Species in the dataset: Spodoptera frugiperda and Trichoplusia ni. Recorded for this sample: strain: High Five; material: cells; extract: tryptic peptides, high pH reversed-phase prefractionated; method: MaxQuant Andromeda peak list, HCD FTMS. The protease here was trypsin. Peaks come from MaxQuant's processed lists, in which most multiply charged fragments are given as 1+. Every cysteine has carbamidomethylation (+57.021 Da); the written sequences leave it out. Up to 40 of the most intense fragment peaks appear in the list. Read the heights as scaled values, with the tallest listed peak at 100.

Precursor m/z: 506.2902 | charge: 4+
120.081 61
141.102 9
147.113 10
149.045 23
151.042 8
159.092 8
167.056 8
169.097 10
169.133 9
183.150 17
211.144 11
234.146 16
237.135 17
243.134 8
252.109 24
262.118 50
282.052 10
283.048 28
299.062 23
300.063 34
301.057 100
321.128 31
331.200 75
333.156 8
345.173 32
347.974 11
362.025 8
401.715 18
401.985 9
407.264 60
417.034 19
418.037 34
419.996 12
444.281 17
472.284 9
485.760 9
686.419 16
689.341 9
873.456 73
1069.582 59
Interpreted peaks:
147.11: y1 +K
234.15: y2 +S
331.20: y3 +P
444.28: y4 +I
686.42: y6 +LE
237.14: b2 +HV
689.34: b6
345.17: b6++
401.72: b7++ +I
873.46: b8 +A
485.76: b9++ +P
1069.58: b10 +V
Peptide: HVIDSHIAPVPAVLEIPSK - high, 99%
PTMs: none | Mass error: +0.4 ppm | Intensity explained: 35% | Taxon: Trichoplusia ni | Order not shown by the fragments: H1-V2, I3-H6, P11-V13, L14-E15